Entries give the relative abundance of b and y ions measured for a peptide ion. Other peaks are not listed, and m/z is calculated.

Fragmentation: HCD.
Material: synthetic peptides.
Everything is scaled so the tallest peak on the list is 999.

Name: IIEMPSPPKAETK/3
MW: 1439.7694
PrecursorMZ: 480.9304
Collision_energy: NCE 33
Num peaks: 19
147.113 90 y1
227.175 280 b2
248.160 250 y2
337.198 40 y6++
356.218 90 b3
385.724 929 y7++
429.240 120 y8++
448.240 60 y4
477.766 749 y9++
487.258 10 b4
543.287 240 y10++
576.335 40 y5
607.808 70 y11++
664.350 40 y12++
673.388 290 y6
770.441 999 y7
857.473 270 y8
954.525 589 y9
1085.566 50 y10

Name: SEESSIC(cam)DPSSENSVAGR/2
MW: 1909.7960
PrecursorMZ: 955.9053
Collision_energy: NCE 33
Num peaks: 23
175.119 30 y1
217.082 190 b2
232.140 80 y2
303.178 130 y3
346.124 160 b3
402.246 30 y4
433.157 50 b4
489.278 50 y5
502.244 20 y10++
520.189 40 b5
603.321 80 y6
633.273 20 b6
639.773 20 y12++
732.363 40 y7
819.396 70 y8
906.428 50 y9
908.330 20 b8
1003.480 999 y10
1118.507 210 y11
1278.538 420 y12
1391.622 70 y13
1478.654 40 y14
1565.686 10 y15

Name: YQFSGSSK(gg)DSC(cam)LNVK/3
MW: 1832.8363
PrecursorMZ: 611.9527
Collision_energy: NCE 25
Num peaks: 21
147.113 50 y1
246.181 30 y2
292.129 370 b2
360.224 40 y3
439.198 50 b3
473.308 30 y4
526.230 10 b4
539.271 30 y8++
557.744 10 b9++
582.788 50 y9++
626.304 40 y10++
633.339 40 y5
654.814 120 y11++
670.283 10 b6
698.330 240 y12++
720.371 100 y6
771.865 999 y13++
835.398 150 y7
835.894 60 y14++
1077.536 20 y8
1164.568 20 y9

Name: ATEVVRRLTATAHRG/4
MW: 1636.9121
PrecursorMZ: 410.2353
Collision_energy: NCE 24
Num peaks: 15
173.092 40 b2
185.103 30 y3++
220.622 10 y4++
232.140 10 y2
271.146 20 y5++
369.199 70 y3
440.236 40 y4
446.269 50 y12+++
489.283 609 y13+++
513.806 20 b9++
522.966 999 y14+++
541.284 20 y5
549.325 40 b10++
599.849 50 b11++
635.367 20 b12++

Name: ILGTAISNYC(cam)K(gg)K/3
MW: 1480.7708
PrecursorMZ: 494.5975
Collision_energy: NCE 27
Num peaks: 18
147.113 629 y1
227.175 310 b2
284.197 40 b3
356.676 80 y4++
389.251 220 y2
456.282 110 b5
513.755 130 y7++
549.281 480 y3
599.798 120 y9++
628.309 440 y10++
668.340 50 b11++
684.851 240 y11++
712.345 330 y4
770.441 70 b8
826.388 290 y5
913.420 999 y6
1026.504 180 y7
1097.541 80 y8